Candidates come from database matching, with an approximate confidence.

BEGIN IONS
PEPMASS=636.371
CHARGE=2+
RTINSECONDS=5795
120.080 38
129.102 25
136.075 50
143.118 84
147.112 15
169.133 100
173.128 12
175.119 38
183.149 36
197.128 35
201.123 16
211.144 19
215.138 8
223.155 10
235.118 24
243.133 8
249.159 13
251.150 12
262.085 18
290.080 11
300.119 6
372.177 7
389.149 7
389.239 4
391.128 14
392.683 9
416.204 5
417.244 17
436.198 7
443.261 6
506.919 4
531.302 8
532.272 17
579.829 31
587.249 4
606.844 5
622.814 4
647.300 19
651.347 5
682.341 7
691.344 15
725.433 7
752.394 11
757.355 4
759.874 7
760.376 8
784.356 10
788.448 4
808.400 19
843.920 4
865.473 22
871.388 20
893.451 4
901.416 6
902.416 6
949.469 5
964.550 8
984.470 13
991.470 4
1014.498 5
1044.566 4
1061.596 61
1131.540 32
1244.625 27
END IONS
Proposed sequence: LPPVLTFELSR [near certain]
Chemical formula: C60H98N14O16
Calculated monoisotopic mass: 1270.7285 Da
Explained intensity: 26%
Bonds covered: 7 of 10
Marked peaks:
- imm F, 120.080
- y1, 175.119
- a2, 183.149
- b2, 211.144
- y9(2+), 531.302
- y10(2+), 579.829
- y5, 651.347
- y6, 752.394
- y7, 865.473
- y8, 964.550
- y9-NH3, 1044.566
- y9, 1061.596

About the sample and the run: Organisms in this study: Homo sapiens and Mus musculus. Cleaved with trypsin. Instrument of acquisition: Orbitrap Exploris 480.